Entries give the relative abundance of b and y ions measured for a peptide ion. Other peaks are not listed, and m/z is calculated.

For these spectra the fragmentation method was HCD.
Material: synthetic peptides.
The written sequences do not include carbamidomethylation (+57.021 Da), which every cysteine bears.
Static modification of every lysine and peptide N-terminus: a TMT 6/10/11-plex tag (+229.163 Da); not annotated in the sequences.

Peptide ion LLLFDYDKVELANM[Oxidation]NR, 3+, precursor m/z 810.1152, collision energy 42
175.119 30 y1
289.162 19 y2
343.254 100 b1
456.338 83 b2
569.422 50 b3
621.277 1 y5
660.369 4 y9(2+)
716.491 15 b4
733.937 24 b8(2+)
783.471 14 b9(2+)
799.414 20 y11(2+)
831.518 48 b5
847.992 32 b10(2+)
904.534 12 b11(2+)
940.053 7 b12(2+)
994.581 5 b6
997.074 5 b13(2+)
1070.592 2 b14(2+)
1109.608 21 b7
1127.613 4 b15(2+)

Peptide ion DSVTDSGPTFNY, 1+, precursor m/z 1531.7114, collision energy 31
345.197 15 b1
432.229 19 b2
531.298 20 b3
632.345 13 b4
747.372 100 b5
834.404 36 b6
891.426 36 b7
988.478 9 b8
1089.526 19 b9
1236.595 18 b10
1350.637 23 b11

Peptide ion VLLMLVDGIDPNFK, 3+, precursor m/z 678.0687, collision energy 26
367.724 82 y4(2+)
376.276 27 y1
425.237 24 y5(2+)
523.344 20 y2
555.407 8 b3
567.803 2 y8(2+)
637.387 13 y3
686.447 36 b4
734.440 100 y4
799.531 52 b5
849.467 55 y5
898.600 27 b6
1013.627 15 b7
1019.572 4 y7
1070.648 44 b8
1134.599 7 y8
1183.732 12 b9
1298.759 30 b10

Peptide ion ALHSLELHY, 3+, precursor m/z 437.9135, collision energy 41
182.081 6 y1
276.179 39 b3(2+)
301.207 87 b1
319.140 24 y2
319.695 43 b4(2+)
376.237 5 b5(2+)
414.291 100 b2
440.758 5 b6(2+)
551.350 15 b3
561.267 1 y4
638.382 12 b4
751.466 3 b5
880.509 4 b6

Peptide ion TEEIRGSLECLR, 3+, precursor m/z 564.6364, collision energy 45
175.119 97 y1
288.203 14 y2
331.218 26 b1
429.748 8 b5(2+)
448.234 34 y3
458.258 4 b6(2+)
460.260 79 b2
495.761 4 y8(2+)
501.775 21 b7(2+)
552.303 35 y9(2+)
558.317 20 b8(2+)
577.276 27 y4
589.303 100 b3
616.824 7 y10(2+)
622.838 39 b9(2+)
681.346 6 y11(2+)
690.360 19 y5
702.387 17 b4
702.853 5 b10(2+)
759.395 9 b11(2+)
777.392 18 y6
834.414 75 y7
858.488 1 b5
1002.542 2 b7
1244.668 2 b9

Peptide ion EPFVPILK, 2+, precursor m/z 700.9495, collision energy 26
350.252 2 y4(2+)
359.213 100 b1
376.276 13 y1
456.266 2 b2
489.360 8 y2
521.847 8 y7(2+)
603.334 9 b3
699.497 85 y4
702.402 58 b4
798.565 6 y5
912.539 6 b6
945.633 4 y6
1025.623 9 b7
1042.686 94 y7

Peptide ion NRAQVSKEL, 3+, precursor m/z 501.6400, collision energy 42
250.661 25 b2(2+)
286.179 10 b3(2+)
344.213 30 b1
350.209 17 b4(2+)
399.743 13 b5(2+)
443.259 13 b6(2+)
502.303 100 y7(2+)
571.351 45 b3
699.410 13 b4
705.434 98 y4
798.478 12 b5
804.503 32 y5
885.510 32 b6
1003.599 12 y7

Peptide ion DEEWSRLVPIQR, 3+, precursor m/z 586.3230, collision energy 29
175.119 100 y1
257.161 22 y4(2+)
303.178 5 y2
306.695 2 y5(2+)
345.197 30 b1
416.262 3 y3
441.288 4 y7(2+)
474.240 25 b2
484.804 7 y8(2+)
513.314 81 y4
516.751 66 b6(2+)
573.293 23 b7(2+)
577.843 85 y9(2+)
603.282 53 b3
612.383 21 y5
622.827 78 b8(2+)
642.365 33 y10(2+)
671.354 14 b9(2+)
706.886 30 y11(2+)
725.467 23 y6
727.896 41 b10(2+)
789.362 12 b4
791.925 48 b11(2+)
876.394 3 b5
1244.647 1 b8

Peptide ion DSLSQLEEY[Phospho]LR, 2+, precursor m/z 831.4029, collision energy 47
175.119 100 y1
288.203 14 y2
345.197 79 b1
432.229 60 b2
531.233 16 y3
545.313 37 b3
632.345 38 b4
660.275 11 y4
760.404 53 b5
873.488 10 b6
902.402 7 y6
1002.531 8 b7
1131.573 5 b8
1317.609 6 y10

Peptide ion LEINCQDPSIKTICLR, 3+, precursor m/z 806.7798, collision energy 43
175.119 37 y1
288.203 7 y2
343.254 41 b1
448.234 9 y3
472.297 100 b2
510.315 2 y6(2+)
561.318 6 y4
566.857 4 y7(2+)
585.381 26 b3
610.373 6 y8(2+)
658.900 53 y9(2+)
662.365 9 y5
699.424 26 b4
859.455 5 b5
860.458 2 y12(2+)
987.513 4 b6
1019.623 3 y6
1102.540 14 b7
1316.792 10 y9

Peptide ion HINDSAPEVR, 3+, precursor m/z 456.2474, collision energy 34
175.119 19 y1
184.118 8 b1(2+)
240.660 6 b2(2+)
250.645 51 y4(2+)
274.187 62 y2
286.164 2 y5(2+)
297.682 46 b3(2+)
355.195 74 b4(2+)
367.229 100 b1
398.711 22 b5(2+)
403.230 16 y3
434.230 2 b6(2+)
480.313 25 b2
500.283 81 y4
571.320 14 y5
594.356 4 b3
658.352 15 y6
709.383 6 b4
773.379 9 y7
796.415 4 b5
867.452 3 b6
887.422 5 y8

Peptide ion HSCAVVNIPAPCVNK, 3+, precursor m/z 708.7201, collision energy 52
184.118 11 b1(2+)
227.634 11 b2(2+)
307.650 95 b3(2+)
343.168 78 b4(2+)
367.229 83 b1
375.212 1 y4(2+)
376.276 52 y1
392.702 11 b5(2+)
423.739 4 y5(2+)
454.261 47 b2
490.319 72 y2
589.387 39 y3
614.292 71 b3
685.329 100 b4
749.418 20 y4
784.397 40 b5
846.471 16 y5
883.466 8 b6
917.508 2 y6
997.509 9 b7
1014.560 2 y7